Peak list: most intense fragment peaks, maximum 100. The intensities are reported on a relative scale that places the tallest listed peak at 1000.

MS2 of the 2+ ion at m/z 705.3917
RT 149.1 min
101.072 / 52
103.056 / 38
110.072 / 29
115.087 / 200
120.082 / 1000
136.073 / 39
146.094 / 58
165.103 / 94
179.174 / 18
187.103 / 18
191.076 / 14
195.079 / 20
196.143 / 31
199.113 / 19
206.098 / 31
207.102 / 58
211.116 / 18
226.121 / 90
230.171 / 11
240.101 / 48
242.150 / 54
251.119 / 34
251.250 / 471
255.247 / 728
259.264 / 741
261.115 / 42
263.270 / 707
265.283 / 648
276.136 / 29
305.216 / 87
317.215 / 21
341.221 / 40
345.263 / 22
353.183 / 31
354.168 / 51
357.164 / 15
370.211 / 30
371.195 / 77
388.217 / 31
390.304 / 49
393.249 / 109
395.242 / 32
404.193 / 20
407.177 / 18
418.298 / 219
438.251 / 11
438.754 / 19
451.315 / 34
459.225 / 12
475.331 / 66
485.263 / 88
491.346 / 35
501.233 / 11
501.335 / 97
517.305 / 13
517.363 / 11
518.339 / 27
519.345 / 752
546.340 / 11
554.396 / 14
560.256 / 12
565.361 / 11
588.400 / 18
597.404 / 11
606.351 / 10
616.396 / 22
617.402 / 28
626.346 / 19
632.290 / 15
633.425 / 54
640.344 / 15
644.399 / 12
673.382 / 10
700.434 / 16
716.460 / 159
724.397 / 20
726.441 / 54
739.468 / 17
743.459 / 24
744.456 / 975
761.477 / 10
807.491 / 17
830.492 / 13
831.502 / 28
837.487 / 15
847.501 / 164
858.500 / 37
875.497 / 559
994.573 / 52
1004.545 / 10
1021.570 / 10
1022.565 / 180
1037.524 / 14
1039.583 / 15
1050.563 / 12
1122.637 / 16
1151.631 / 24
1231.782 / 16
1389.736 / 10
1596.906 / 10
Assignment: [TMTpro]-LTPQMFQQL 98%
Modified residues: a TMTpro tag on the N-terminus; Chemical formula: C58[13C]7H105N13[15N]2O17S; Precursor error: -1.5 ppm; Peptide ends: one end was not made by the enzyme; Order not fixed by the main ion series: Q7-L9
Matched peaks: imm Q at 101.07 | imm F at 120.08 | y2-H2O at 242.15 | internal-FQ at 276.14 | cleaved tag at 305.22 | y3-NH3 at 371.20 | y3 at 388.22 | a1 at 390.30 | internal-FQQ at 404.19 | internal-QMF at 407.18 | b1 at 418.30 | a2 at 491.35 | b2-H2O at 501.34 | b2 at 519.35 | a3 at 588.40 | b3 at 616.40 | a4 at 716.46 | b4-H2O at 726.44 | b4 at 744.46 | a5 at 847.50 | b5 at 875.50 | a6 at 994.57 | b6-H2O at 1004.55 | b6 at 1022.57

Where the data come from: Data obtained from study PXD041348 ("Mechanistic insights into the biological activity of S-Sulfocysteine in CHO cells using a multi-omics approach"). Sample from Cricetulus griseus. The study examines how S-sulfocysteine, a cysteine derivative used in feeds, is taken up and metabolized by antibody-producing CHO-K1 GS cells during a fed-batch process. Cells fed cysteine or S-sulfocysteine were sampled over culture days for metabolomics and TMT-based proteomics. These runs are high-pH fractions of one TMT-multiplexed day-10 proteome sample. Recorded for this sample: run type: fraction series; strain: CHO-K1 GS; material: cells; extract: tryptic peptides, high pH reversed-phase fraction; fraction: fraction 4. Protease: trypsin. The instrument used was timsTOF Pro.